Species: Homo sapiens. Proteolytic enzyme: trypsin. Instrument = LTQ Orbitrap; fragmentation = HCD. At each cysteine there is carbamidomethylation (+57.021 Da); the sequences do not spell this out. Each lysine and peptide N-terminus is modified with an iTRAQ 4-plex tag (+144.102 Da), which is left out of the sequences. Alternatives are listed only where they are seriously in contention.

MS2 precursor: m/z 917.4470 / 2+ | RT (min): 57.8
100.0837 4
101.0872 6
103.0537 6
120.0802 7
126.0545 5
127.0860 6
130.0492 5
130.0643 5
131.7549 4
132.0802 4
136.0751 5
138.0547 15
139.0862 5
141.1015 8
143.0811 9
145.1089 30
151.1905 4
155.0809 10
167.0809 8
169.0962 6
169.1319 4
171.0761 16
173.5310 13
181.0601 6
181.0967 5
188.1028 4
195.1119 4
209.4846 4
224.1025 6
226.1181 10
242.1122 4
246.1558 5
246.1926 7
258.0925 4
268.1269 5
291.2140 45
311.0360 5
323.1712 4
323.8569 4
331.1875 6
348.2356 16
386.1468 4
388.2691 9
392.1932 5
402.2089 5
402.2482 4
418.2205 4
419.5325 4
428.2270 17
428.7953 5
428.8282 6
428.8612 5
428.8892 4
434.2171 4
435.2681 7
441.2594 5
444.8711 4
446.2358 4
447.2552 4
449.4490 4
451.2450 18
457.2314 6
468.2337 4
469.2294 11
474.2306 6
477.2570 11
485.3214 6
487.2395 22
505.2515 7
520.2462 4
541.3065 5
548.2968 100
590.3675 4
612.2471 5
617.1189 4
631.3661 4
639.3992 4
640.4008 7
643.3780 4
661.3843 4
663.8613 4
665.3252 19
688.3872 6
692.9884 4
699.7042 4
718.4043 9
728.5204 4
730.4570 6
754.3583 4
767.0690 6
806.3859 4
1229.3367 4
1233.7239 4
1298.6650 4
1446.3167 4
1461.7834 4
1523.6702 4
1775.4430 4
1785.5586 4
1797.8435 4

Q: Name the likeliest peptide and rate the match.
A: WSSPPQCEGLPCK [0.99]

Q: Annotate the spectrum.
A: 145.1089 -> cleaved tag, 291.2140 -> y1, 323.1712 -> PPQ internal, 331.1875 -> b1, 386.1468 -> PQC internal, 418.2205 -> b2, 434.2171 -> y2-NH3, 451.2450 -> y2, 477.2570 -> a3, 487.2395 -> b3-H2O, 505.2515 -> b3, 548.2968 -> y3, 612.2471 -> PPQCE internal, 661.3843 -> y4, 665.3252 -> y10++, 718.4043 -> y5

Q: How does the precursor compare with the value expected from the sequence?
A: Theory gives m/z 917.4469; the error is then +0.1 ppm.